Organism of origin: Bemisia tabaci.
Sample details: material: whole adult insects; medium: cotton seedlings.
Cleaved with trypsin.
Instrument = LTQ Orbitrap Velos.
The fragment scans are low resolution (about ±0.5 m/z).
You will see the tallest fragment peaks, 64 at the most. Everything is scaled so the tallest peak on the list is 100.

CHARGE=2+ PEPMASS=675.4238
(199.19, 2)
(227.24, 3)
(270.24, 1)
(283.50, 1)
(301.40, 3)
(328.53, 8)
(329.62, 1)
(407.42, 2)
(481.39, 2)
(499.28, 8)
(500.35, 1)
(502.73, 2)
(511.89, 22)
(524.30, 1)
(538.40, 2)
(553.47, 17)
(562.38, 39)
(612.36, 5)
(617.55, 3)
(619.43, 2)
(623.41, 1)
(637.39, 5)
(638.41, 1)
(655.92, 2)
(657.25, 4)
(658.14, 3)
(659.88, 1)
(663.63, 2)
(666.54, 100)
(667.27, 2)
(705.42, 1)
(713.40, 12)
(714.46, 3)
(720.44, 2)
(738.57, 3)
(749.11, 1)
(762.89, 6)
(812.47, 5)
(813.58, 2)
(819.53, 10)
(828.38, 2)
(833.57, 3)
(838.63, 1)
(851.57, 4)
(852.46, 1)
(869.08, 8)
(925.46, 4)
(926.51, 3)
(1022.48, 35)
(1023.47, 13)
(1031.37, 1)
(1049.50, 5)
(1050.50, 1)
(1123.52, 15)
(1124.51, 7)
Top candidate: ILTPLVTLPTPGK (confidence 99%)
PTMs: none
Theoretical neutral mass: 1348.8330 Da
Precursor mass error: +0.0 ppm
Bond coverage: 8 of 12
Protein's organism: Bemisia tabaci
Identified fragments: 227.24 b2+ | 301.40 y3+ | 328.53 b3+ | 499.28 y5+ | 500.35 y5+ M+1 | 511.89 y10++ | 553.47 y11-H2O++ | 562.38 y11++ | 612.36 y6+ | 619.43 b6-H2O+ | 637.39 b6+ | 638.41 b6+ M+1 | 666.54 prec-H2O++ | 713.40 y7+ | 714.46 y7+ M+1 | 738.57 b7+ | 812.47 y8+ | 813.58 y8+ M+1 | 833.57 b8-H2O+ | 851.57 b8+ | 852.46 b8+ M+1 | 925.46 y9+ | 926.51 y9+ M+1 | 1022.48 y10+ | 1023.47 y10+ M+1 | 1049.50 b10+ | 1050.50 b10+ M+1 | 1123.52 y11+ | 1124.51 y11+ M+1